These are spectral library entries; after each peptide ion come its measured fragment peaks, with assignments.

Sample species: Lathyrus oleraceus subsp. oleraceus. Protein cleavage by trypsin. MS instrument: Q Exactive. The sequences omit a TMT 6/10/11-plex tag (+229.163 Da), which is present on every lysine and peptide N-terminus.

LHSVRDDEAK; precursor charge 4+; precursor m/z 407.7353
110.072,7603 immonium H
112.087,599 immonium R-NH3
115.087,410
157.126,341
159.113,952
173.150,398
175.119,796
186.153,629
188.160,457
210.087,633
227.114,384
230.170,9429 tag ion
247.197,534
248.181,390
253.249,10000
255.251,8208
257.262,5122
259.266,3010
262.151,334
284.177,321 b3²⁺
301.245,824
310.707,372
315.177,562
315.259,3384 a1
329.238,518
343.209,410 internal-SVR
343.254,5029 b1
351.312,403
358.183,720
376.275,5703 y1
447.313,2556 y2
452.316,5820 a2
458.236,342 internal-SVRD
458.282,597
460.763,440 b6-NH3²⁺
469.275,518 b6²⁺
480.313,2147 b2
486.230,707 internal-VRDD
501.277,511
515.304,487
517.783,476 b7-H2O²⁺
518.278,803 b7-NH3²⁺
539.350,372 a3
558.345,468 y3-H2O
567.346,467 b3
572.325,854
573.264,2651
576.356,865 y3
648.403,360 b4-H2O
657.328,877
660.339,825
847.546,1401
902.503,361
919.530,1393 b6-H2O
962.572,854
980.583,684
994.492,527
1034.557,3892 b7-H2O
1052.569,6748 b7
1061.578,1237 y7
1107.176,341
1148.613,3359 y8
1153.616,1249
1321.479,403
Match probability: 99%

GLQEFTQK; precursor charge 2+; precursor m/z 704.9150
110.072,379
120.081,328 immonium F
173.150,345
175.119,177
175.156,184
186.153,560
188.160,577
229.167,162
230.170,5264 tag ion
247.197,157
253.248,10000
255.257,9624
257.262,7954
258.109,237
259.197,453 a1
259.266,7090
273.213,146
287.192,1743 b1
309.244,133
313.243,137
331.218,147
351.312,290
359.213,176
372.281,1338 a2
376.276,1548 y1
400.276,1622 b2
416.253,126
417.302,241
474.239,239
487.305,272 y2-NH3
500.340,548 a3
504.335,738 y2
528.335,1791 b3
570.383,143
588.282,241
605.382,1099 y3
629.381,1069 a4
657.377,2410 b4
659.355,186
687.351,248
696.399,148 p-NH3²⁺
752.451,1002 y4
776.451,680 a5
804.445,1133 b5
877.501,341 a6
881.493,670 y5
887.484,204 b6-H2O
905.495,741 b6
922.520,189
992.526,171 y6-NH3
1005.564,136
1009.548,239 y6
1015.546,123 b7-H2O
1033.553,397 b7
1051.567,548
1179.657,420
1221.674,129
1233.689,149
1234.675,204
1236.679,181
1250.692,1069
1253.704,1219
1363.791,303
1408.822,3689 p
Match probability: 99%

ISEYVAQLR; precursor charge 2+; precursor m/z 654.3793
110.072,2827
112.087,410 immonium R-NH3
116.071,363
120.081,934
136.076,1572 immonium Y
158.092,1160 y1-NH3
173.150,457
175.119,2908 y1
186.153,592
188.160,471
217.082,578
230.170,10000 tag ion
253.245,8877
255.259,9517
257.265,8584
259.265,7822
263.139,359
271.176,698 y2-NH3
273.213,413
288.203,692 y2
312.177,720
315.259,1639 a1
329.238,385
343.254,1534 b1
351.312,398
376.276,2581
380.144,856 internal-SEY
399.198,421
415.250,1218
430.286,1107 b2
457.326,371
458.280,753
479.215,663 internal-SEYV
487.302,876 y4
500.339,371
504.334,919
528.335,530
531.334,459 a3
559.329,2798 b3
586.365,450 y5
597.355,361
674.355,1244
694.397,643 a4
701.415,366
715.455,1173
722.392,4089 b4
729.408,1315
743.412,358
745.393,413
749.428,1389 y6
793.468,450 a5
802.416,1116
805.423,362
821.462,2006 b5
892.498,1217 b6
965.507,1973 y8
1020.559,609 b7
1078.597,529
1132.604,450
1135.611,396
1149.629,935
1150.629,2595
1152.633,1827
1307.747,4048 p
Match probability: 99%

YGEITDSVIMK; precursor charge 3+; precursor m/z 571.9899
110.072,1310
113.071,194
116.035,220
134.045,1582
136.076,2480 immonium Y
141.066,442
158.092,402
166.061,481
186.087,264
205.082,899
207.124,1494
230.170,1965 tag ion
235.119,2291
248.181,598
253.252,1910
255.258,1859
257.257,1847
259.264,1770
273.212,379
284.103,334
286.104,213
301.130,357
317.175,1193
324.145,325
337.114,289
345.197,3547
376.275,1254 y1
393.233,309 b1
402.219,1747
421.200,280
423.733,237
433.296,234
438.189,289
450.256,238 b2
474.240,232
487.308,1901
507.316,1750 y2
515.303,3254
535.241,484
551.305,417 a3
579.297,2078 b3
602.301,336
620.400,844 y3
650.372,1285
664.385,216 a4
677.365,197
678.366,5640
692.381,751 b4
721.408,1146
748.401,227
749.403,10000
793.427,215 b5
846.456,724
908.456,944 b6
955.517,2065
977.480,624 b7-H2O
981.524,263
983.513,5181
995.487,363 b7
1141.600,698
1169.595,667
1238.631,234
1255.639,492
1283.635,2284
Match probability: 99%

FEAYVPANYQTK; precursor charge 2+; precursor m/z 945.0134
136.076,751 immonium Y
141.102,199 internal-PA-CO
169.097,554 internal-PA
173.150,384
175.156,233
186.153,404
188.160,645
201.087,220 internal-EA
229.167,171
230.170,8638 tag ion
238.119,132
250.118,330
253.248,6816
255.146,133
255.257,8604
257.262,8804
259.267,8228
283.140,1608 internal-PAN
292.130,144 internal-YQ
313.243,192
348.155,186
349.244,1692 a1
351.312,544
364.150,167 internal-EAY
376.253,187
376.276,2438 y1
377.238,2949 b1
418.209,504
429.177,218
446.203,793 internal-PANY
459.312,212 y2-H2O
463.230,198
477.323,3047 y2
478.286,1991 a2
505.277,171
506.281,7412 b2
512.213,226
549.323,1786 a3
557.235,281
574.261,393 internal-PANYQ
577.318,9429 b3
587.374,208 y3-H2O
588.354,454 y3-NH3
605.381,1420 y3
712.386,3816 a4
739.390,199
740.381,10000 b4
768.445,1058 y4
811.456,1238 a5
822.432,135
839.450,3564 b5
865.465,164 y5-NH3
882.488,1052 y5
893.454,314
896.459,180
953.525,651 y6
964.496,191
992.513,147
1033.559,700 y7-NH3
1050.577,4502 y7
1122.581,173
1149.645,317 y8
1731.874,225
1929.543,243
Match probability: 99%

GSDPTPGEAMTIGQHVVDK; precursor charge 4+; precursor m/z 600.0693
110.072,1631 immonium H
136.076,195
153.102,198
155.082,1545 internal-PG
171.113,423 internal-IG
187.071,269 internal-GE
187.144,359 internal-TI-CO
201.087,244 internal-EA
209.140,531 internal-HV-CO
215.139,192 internal-TI
230.170,1727 tag ion
233.095,185 internal-MT
237.134,463 internal-HV
249.098,251
253.248,2150
255.256,2144
256.129,381 internal-TPG
257.262,1743
258.109,640 internal-GEA
259.268,1214
284.124,1677 internal-PGE
286.122,271 internal-AMT-H2O
287.192,342 b1
304.133,235 internal-AMT
323.146,679 internal-GQH
346.229,414 a2
355.161,1207 internal-PGEA
374.224,674 b2
376.276,3237 y1
391.250,262
410.203,455
417.266,713
421.172,199
422.215,329 internal-GQHV
471.239,311 b3-H2O
486.202,189 internal-PGEAM
488.247,223
489.251,10000 b3
491.303,1863 y2
498.324,264
542.314,232
569.238,448
586.304,1351 b4
590.371,4385 y3
609.264,313
615.332,253
623.334,371
641.345,1732
643.324,1068
659.356,1534 a5
669.339,792 b5-H2O
687.351,2070 b5
689.439,2455 y4
738.398,347
826.498,1840 y5
952.458,236 b8-H2O
994.556,192 y7-NH3
1011.579,1500 y7
1023.481,408
1124.662,449 y8
1225.706,701 y9
1356.753,250 y10
1427.783,263 y11
1613.855,258 y13
Match probability: 99%